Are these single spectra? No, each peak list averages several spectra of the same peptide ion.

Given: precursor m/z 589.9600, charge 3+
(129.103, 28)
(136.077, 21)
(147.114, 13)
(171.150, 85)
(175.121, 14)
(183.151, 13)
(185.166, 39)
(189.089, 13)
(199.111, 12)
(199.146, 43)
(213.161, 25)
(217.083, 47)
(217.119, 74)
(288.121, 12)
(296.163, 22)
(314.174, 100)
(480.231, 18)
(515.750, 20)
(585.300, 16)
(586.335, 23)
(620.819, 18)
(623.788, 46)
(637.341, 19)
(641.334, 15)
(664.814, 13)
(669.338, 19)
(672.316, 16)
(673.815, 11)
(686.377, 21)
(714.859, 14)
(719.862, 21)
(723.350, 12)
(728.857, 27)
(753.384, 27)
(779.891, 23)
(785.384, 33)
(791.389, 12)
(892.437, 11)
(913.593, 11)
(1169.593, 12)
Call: VVMTGPSKDN[+0.9840]TPM[+15.9949]FVK
Match probability: 0.99
PTMs: deamidation on N10 and oxidation on M13
Formula: C77H126N18O25S2
Theoretical neutral mass: 1766.8583 Da
Share of listed intensity explained: 35%
Species: Escherichia coli
Residues whose order the peaks leave open: G5-P6, K8-N10, P12-V15
Fragment matches:
(129.103, 28) y1-H2O
(136.077, 21) ?
(147.114, 13) y1
(171.150, 85) a2
(175.121, 14) ?
(183.151, 13) ?
(185.166, 39) ?
(189.089, 13) ?
(199.111, 12) ?
(199.146, 43) b2
(213.161, 25) ?
(217.083, 47) ?
(217.119, 74) ?
(288.121, 12) ?
(296.163, 22) ?
(314.174, 100) ?
(480.231, 18) y13(3+)
(515.750, 20) b10(2+)
(585.300, 16) b6
(586.335, 23) ?
(620.819, 18) ?
(623.788, 46) ?
(637.341, 19) y5
(641.334, 15) ?
(664.814, 13) ?
(669.338, 19) y12(2+)
(672.316, 16) b7
(673.815, 11) ?
(686.377, 21) ?
(714.859, 14) ?
(719.862, 21) y13(2+)
(723.350, 12) ?
(728.857, 27) ?
(753.384, 27) y14-CH4SO(2+)
(779.891, 23) ?
(785.384, 33) y14(2+)
(791.389, 12) ?
(892.437, 11) ?
(913.593, 11) ?
(1169.593, 12) ?

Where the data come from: Organism of origin: Escherichia coli. Fragmentation by HCD.